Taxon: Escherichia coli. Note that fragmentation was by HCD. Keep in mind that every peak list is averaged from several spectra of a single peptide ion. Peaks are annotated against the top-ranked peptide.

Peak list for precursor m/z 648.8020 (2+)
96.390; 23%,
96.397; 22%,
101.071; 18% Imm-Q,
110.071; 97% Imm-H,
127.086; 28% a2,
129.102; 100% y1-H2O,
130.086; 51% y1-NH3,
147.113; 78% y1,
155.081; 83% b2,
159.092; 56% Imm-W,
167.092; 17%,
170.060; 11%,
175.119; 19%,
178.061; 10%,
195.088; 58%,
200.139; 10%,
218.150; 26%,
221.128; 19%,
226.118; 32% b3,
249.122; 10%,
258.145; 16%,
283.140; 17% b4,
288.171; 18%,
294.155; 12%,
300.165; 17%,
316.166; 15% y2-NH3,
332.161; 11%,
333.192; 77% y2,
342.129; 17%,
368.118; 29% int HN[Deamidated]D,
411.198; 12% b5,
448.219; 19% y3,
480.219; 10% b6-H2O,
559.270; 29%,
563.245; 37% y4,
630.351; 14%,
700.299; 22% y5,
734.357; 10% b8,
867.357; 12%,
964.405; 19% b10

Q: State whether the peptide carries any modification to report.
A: Yes, record deamidation on N9.

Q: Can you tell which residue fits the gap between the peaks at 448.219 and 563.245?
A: With a residue mass of 115.027, asparagine (N) with deamidation matches the gap of 115.026.

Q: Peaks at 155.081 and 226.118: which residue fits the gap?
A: A residue mass of 71.037, that of alanine (A), matches the observed gap of 71.037.

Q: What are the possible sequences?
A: PGAGQSVHN[Deamidated]DWK, 99%

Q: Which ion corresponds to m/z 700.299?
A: The identity of the m/z 700.299 peak is y5: the last 5 residues (HNDWK), charge 1+.

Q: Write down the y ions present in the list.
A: y1, y2, y3, y4 and y5.

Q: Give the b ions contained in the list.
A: b2, b3, b4, b5, b8 and b10.